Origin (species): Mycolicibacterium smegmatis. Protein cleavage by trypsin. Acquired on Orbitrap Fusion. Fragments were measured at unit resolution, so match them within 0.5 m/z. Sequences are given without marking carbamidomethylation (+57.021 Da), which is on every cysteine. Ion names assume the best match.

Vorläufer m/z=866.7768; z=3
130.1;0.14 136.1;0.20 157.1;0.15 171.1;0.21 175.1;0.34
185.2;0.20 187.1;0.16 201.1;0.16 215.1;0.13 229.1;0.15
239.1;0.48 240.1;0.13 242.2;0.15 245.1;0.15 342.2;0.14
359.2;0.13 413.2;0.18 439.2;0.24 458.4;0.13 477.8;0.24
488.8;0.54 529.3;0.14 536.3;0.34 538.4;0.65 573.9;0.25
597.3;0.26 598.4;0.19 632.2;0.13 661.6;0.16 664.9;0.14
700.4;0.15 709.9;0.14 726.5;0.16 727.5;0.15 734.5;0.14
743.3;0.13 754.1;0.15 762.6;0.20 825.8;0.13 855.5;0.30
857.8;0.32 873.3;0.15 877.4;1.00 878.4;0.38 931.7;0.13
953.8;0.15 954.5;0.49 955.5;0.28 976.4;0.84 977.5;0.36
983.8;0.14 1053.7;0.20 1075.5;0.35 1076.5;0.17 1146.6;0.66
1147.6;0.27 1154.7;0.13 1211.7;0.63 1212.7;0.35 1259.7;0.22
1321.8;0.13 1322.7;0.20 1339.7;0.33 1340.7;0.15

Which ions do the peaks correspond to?
136.1: imm Y, 157.1: y1-H2O, 175.1: y1, 229.1: y2-NH3, 359.2: y3, 439.2: b7 2+, 477.8: y8 2+, 488.8: b8 2+, 536.3: b4, 538.4: b9 2+, 573.9: b10 2+, 597.3: y5, 726.5: y6, 762.6: y14 2+, 855.5: y7, 877.4: b7, 878.4: b7 13C, 954.5: y8, 955.5: y8 13C, 976.4: b8, 977.5: b8 13C, 983.8: y18 2+, 1053.7: y9, 1075.5: b9, 1076.5: b9 13C, 1146.6: b10, 1147.6: b10 13C, 1154.7: y10, 1211.7: y11, 1259.7: b11, 1321.8: y12-H2O, 1322.7: y12-NH3, 1339.7: y12, 1340.7: y12 13C

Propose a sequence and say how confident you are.
#1 RDYTPEDVVALQGTVVEEHTLAR (firm)

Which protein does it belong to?
Isocitrate lyase (icl, I7G4E1), residues 28 to 50.

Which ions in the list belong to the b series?
b4, b7, b8, b9, b10 and b11.

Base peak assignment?
Peak m/z 877.4 -> b7: the first 7 residues (RDYTPED), charge 1+.